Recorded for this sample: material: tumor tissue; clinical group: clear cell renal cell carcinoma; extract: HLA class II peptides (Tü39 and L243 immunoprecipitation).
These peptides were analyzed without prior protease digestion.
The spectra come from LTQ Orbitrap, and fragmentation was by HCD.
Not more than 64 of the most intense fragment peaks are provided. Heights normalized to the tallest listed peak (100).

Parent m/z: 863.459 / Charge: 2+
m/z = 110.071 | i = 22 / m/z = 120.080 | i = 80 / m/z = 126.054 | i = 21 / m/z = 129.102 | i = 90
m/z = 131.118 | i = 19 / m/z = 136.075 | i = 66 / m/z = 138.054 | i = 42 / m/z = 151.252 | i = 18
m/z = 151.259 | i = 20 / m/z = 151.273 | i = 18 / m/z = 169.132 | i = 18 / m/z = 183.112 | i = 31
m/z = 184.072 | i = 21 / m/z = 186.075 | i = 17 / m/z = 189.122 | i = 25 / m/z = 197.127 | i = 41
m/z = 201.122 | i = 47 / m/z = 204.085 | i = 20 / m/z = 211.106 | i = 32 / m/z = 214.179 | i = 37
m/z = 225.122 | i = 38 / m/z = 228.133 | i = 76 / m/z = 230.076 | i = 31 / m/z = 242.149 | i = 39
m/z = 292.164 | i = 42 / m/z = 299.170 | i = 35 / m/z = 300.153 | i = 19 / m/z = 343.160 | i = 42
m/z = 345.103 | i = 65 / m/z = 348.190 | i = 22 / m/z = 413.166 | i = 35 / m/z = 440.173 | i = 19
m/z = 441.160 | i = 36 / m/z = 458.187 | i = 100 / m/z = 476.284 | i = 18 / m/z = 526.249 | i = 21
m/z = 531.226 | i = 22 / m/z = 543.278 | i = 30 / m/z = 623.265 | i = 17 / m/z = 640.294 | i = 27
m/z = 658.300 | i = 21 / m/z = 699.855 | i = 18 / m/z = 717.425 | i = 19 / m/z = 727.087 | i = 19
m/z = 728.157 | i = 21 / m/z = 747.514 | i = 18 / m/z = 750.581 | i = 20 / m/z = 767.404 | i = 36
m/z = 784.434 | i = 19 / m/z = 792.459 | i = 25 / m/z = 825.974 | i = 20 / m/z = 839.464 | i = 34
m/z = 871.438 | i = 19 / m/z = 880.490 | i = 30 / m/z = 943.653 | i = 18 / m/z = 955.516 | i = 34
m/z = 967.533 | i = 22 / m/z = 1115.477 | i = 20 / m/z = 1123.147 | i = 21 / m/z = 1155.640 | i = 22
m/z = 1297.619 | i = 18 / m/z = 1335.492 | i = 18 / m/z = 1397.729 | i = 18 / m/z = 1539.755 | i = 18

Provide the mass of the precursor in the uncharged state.
Using (m/z − 1.00728) × 2, the mass is 1724.903 Da.

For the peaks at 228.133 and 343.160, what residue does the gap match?
The spacing of 115.027 matches aspartate (D), whose residue mass is 115.027.

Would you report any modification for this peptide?
No, nothing to report.

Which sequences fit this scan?
1. LNDDISLYKSFLQLG, 99%

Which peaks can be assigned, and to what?
y2: 189.122
y7: 792.459
y8: 955.516
y10: 1155.640
b2: 228.133
b3: 343.160
b4: 458.187
b6: 658.300
y3-H2O: 299.170
y3-NH3: 300.153
b2-NH3: 211.106
b4-H2O: 440.173
b4-NH3: 441.160
b6-H2O: 640.294
internal NDD: 345.103
internal SFL: 348.190
internal KSFL: 476.284
Imm-F: 120.080
Imm-Y: 136.075

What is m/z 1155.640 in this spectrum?
That peak, m/z 1155.640, is y10: the last 10 residues (SLYKSFLQLG), charge 1+.

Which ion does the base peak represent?
m/z 458.187 is labelled b4, which refers to the first 4 residues (LNDD), charge 1+.

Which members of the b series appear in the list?
b2, b3, b4 and b6.